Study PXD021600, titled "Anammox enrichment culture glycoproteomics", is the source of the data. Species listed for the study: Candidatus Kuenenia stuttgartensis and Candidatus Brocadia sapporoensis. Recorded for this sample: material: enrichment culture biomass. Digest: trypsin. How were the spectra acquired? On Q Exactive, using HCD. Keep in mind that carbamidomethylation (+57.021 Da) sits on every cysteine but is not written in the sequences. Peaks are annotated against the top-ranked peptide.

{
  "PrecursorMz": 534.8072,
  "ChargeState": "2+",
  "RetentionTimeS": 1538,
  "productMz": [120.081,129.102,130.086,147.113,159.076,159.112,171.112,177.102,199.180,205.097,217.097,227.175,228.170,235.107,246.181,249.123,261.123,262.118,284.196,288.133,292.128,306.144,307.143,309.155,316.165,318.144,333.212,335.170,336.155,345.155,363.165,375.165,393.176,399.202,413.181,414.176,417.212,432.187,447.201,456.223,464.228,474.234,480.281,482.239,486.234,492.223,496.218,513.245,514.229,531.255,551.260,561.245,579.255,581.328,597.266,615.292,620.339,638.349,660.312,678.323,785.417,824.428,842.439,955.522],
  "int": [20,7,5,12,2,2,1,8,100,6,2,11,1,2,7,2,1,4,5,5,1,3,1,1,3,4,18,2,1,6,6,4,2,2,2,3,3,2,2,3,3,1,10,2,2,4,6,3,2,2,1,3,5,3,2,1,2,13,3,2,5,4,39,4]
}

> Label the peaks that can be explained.
199.180 (a_2), 842.439 (y_8), 120.081 (F immonium), 333.212 (y_3), 638.349 (y_6), 147.113 (y_1), 227.175 (b_2), 480.281 (y_4), 177.102 (internal GF-CO), 246.181 (y_2), 129.102 (y_1-H2O), 205.097 (internal GF), 363.165 (internal GFGT), 288.133 (internal FGT-H2O), 130.086 (y_1-NH3), 284.196 (b_3), 785.417 (y_7), 955.522 (y_9), 824.428 (y_8-H2O), 262.118 (internal GFG), 318.144 (internal TFS-H2O), 581.328 (y_5), 306.144 (internal FGT), 235.107 (internal FS), 393.176 (internal GTFS), 159.076 (internal GT), 217.097 (internal FS-H2O), 620.339 (y_6-H2O), 249.123 (internal TF), 228.170 (y_2-H2O), 171.112 (internal IG), 336.155 (internal TFS)

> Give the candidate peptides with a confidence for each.
LIGFGTFSVK (confidence 0.99)

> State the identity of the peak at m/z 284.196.
m/z 284.196 is assigned as b_3, that is, the first 3 residues (LIG), charge 1+.

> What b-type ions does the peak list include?
b2 and b3.